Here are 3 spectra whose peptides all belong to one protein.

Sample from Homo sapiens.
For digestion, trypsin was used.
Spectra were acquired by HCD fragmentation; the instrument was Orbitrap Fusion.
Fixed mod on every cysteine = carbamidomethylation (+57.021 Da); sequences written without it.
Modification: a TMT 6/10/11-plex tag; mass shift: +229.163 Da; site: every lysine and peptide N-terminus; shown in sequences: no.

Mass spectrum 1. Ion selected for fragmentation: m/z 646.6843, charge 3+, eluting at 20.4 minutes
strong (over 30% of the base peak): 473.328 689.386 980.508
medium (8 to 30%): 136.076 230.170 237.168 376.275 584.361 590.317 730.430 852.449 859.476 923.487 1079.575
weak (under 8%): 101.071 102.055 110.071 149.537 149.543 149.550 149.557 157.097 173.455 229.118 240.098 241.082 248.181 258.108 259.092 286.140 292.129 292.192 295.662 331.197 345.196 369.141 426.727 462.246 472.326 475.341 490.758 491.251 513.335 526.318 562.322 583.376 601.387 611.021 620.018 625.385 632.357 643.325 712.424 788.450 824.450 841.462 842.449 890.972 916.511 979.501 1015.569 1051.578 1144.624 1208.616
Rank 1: NM[Oxidation]VVYAGVEEQPK (prob. 0.99)
Fragment ions: 101.071 = immonium Q; 102.055 = immonium E; 136.076 = immonium Y; 157.097 = int(GV); 229.118 = int(VE); 230.170 = intact tag; 237.168 = y2^2+; 240.098 = int(EQ-H2O); 241.082 = int(EE-H2O); 258.108 = int(EQ); 259.092 = int(EE); 286.140 = int(GVE); 292.129 = int(YAG); 376.275 = y1; 473.328 = y2; 491.251 = b2; 526.318 = b3-CH4SO; 562.322 = a3; 583.376 = y3-H2O; 584.361 = y3-NH3; 590.317 = b3; 601.387 = y3; 625.385 = b4-CH4SO; 689.386 = b4; 712.424 = y4-H2O; 730.430 = y4; 788.450 = b5-CH4SO; 824.450 = a5; 841.462 = y5-H2O; 842.449 = y5-NH3; 852.449 = b5; 859.476 = y5; 916.511 = b7-CH4SO; 923.487 = b6; 980.508 = b7; 1015.569 = y7; 1051.578 = a8; 1079.575 = b8; 1144.624 = b9-CH4SO; 1208.616 = b9

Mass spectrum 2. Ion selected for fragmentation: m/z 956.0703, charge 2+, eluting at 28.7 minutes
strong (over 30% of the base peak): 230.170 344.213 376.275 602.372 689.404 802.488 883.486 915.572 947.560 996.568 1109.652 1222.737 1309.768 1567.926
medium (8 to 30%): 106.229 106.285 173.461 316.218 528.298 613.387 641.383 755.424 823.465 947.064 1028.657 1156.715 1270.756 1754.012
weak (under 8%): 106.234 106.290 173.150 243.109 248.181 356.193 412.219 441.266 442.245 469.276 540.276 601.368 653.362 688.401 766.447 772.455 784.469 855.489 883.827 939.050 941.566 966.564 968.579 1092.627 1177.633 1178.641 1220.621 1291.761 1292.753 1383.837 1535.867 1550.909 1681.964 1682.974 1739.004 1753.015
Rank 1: NPSINQILLSPEK (prob. 0.99)
Fragment ions: 230.170 = intact tag; 243.109 = int(NQ); 316.218 = a1; 344.213 = b1; 356.193 = int(INQ); 376.275 = y1; 412.219 = int(PSIN); 441.266 = b2; 469.276 = int(INQI); 528.298 = b3; 540.276 = int(PSINQ); 602.372 = y3; 613.387 = a4; 641.383 = b4; 653.362 = int(PSINQI); 689.404 = y4; 755.424 = b5; 784.469 = y12^2+; 802.488 = y5; 855.489 = a6; 883.486 = b6; 915.572 = y6; 947.064 = parent-H2O^2+; 947.560 = parent-NH3^2+; 968.579 = a7; 996.568 = b7; 1028.657 = y7; 1092.627 = b8-NH3; 1109.652 = b8; 1156.715 = y8; 1222.737 = b9; 1270.756 = y9; 1291.761 = b10-H2O; 1292.753 = b10-NH3; 1309.768 = b10; 1383.837 = y10; 1535.867 = b12; 1550.909 = y12-NH3; 1567.926 = y12

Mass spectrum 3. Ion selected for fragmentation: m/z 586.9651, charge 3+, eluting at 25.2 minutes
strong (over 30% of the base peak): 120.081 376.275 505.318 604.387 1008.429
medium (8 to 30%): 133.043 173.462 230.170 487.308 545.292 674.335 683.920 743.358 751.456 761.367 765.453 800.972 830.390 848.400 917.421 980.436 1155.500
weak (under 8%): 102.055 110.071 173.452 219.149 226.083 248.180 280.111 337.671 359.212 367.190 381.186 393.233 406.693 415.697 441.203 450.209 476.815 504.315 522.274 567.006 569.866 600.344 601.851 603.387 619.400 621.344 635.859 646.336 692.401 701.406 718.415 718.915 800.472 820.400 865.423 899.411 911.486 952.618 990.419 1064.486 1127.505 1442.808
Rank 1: EWESSCFVEK (prob. 0.99)
Fragment ions: 102.055 = immonium E; 120.081 = immonium F; 133.043 = immonium C(cam); 230.170 = intact tag; 359.212 = b1; 376.275 = y1; 487.308 = y2-H2O; 505.318 = y2; 545.292 = b2; 604.387 = y3; 646.336 = a3; 674.335 = b3; 743.358 = b4-H2O; 751.456 = y4; 761.367 = b4; 820.400 = a5; 830.390 = b5-H2O; 848.400 = b5; 911.486 = y5; 980.436 = a6; 990.419 = b6-H2O; 1008.429 = b6; 1127.505 = a7; 1155.500 = b7

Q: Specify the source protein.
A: Proteasome activator complex subunit 4 (PSME4, Q14997).